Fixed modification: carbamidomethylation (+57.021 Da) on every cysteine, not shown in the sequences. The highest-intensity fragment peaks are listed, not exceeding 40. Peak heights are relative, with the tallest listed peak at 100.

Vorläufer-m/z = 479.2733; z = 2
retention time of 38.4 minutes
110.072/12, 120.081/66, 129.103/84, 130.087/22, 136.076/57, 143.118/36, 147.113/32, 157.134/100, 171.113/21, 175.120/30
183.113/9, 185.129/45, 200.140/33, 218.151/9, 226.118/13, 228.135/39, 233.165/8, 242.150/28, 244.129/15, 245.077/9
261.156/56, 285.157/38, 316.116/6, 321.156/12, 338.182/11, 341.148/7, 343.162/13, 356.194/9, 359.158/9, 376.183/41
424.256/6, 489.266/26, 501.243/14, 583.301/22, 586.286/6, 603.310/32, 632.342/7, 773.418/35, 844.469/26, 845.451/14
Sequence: IAGINLDNK
Conf.: 99%
Could also be: none
Modifications: none; Theoretical neutral mass: 956.5291 Da; Precursor error: +3.1 ppm; Bonds covered: 7 of 8; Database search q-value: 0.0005; Observed mass: 956.532 Da; Stretches of unproven order: I1-A2
Annotated peaks:
110.072/12 [unknown], 120.081/66 [unknown], 129.103/84 [y1-H2O+], 130.087/22 [y1-NH3+], 136.076/57 [unknown], 143.118/36 [int GI-CO], 147.113/32 [y1+], 157.134/100 [a2+], 171.113/21 [int GI], 175.120/30 [unknown]
183.113/9 [unknown], 185.129/45 [b2+], 200.140/33 [int IN-CO], 218.151/9 [unknown], 226.118/13 [unknown], 228.135/39 [int IN], 233.165/8 [unknown], 242.150/28 [b3+], 244.129/15 [y2-NH3+], 245.077/9 [unknown]
261.156/56 [y2+], 285.157/38 [int GIN], 316.116/6 [unknown], 321.156/12 [unknown], 338.182/11 [unknown], 341.148/7 [unknown], 343.162/13 [int NLD], 356.194/9 [int AGIN], 359.158/9 [y3-NH3+], 376.183/41 [y3+]
424.256/6 [unknown], 489.266/26 [y4+], 501.243/14 [unknown], 583.301/22 [unknown], 586.286/6 [y5-NH3+], 603.310/32 [y5+], 632.342/7 [unknown], 773.418/35 [y7+], 844.469/26 [unknown], 845.451/14 [unknown]

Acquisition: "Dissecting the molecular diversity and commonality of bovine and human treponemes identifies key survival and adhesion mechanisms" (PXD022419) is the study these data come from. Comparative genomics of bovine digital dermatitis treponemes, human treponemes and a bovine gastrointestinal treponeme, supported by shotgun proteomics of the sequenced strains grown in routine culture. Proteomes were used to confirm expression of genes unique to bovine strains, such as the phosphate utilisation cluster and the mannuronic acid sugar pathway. Sample details: material: cell pellet. Digested with trypsin. Instrument of acquisition: Q Exactive.